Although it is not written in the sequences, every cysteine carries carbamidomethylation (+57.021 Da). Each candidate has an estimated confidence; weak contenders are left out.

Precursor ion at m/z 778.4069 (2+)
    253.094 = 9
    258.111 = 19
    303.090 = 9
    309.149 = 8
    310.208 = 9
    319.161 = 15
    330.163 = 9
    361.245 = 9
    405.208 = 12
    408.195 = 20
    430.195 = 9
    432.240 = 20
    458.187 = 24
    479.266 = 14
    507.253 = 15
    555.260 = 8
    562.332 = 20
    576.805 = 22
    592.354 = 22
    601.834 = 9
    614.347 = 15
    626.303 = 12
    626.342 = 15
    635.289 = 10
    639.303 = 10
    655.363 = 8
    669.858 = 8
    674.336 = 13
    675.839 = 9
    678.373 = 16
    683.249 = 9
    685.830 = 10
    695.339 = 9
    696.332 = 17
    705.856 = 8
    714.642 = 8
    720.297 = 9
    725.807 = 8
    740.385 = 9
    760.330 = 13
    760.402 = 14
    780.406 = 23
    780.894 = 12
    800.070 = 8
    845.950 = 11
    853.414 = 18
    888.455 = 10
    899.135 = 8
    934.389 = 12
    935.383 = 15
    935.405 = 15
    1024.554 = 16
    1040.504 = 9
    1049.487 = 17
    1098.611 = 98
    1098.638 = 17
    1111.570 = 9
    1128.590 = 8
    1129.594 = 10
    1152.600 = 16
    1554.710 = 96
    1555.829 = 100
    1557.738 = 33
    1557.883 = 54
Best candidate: AEGAEPSANLALLGDK
Confidence in the match: good, 90%
PTMs: none; Chemical formula: C66H110N18O25; Error: +6.6 ppm; Intensity explained: 19%; Backbone bonds with an ion: 5 of 15; Neutral mass: 1554.799 Da; Residues the ladder does not order: A1-E2, A4-E5, P6-L12, G14-K16
Peaks accounted for: b3 = 258.11, y3 = 319.16, a5 = 430.20, y4 = 432.24, b5 = 458.19, y14-17^2 = 669.86, y14^2 = 678.37, y11 = 1098.61

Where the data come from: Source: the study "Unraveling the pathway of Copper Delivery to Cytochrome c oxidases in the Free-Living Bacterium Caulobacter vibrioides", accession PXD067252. Species of origin: Caulobacter vibrioides NA1000. Recorded for this sample: strain: NA1000; material: whole cells. Proteolytic enzyme: trypsin. Instrument used: timsTOF Pro.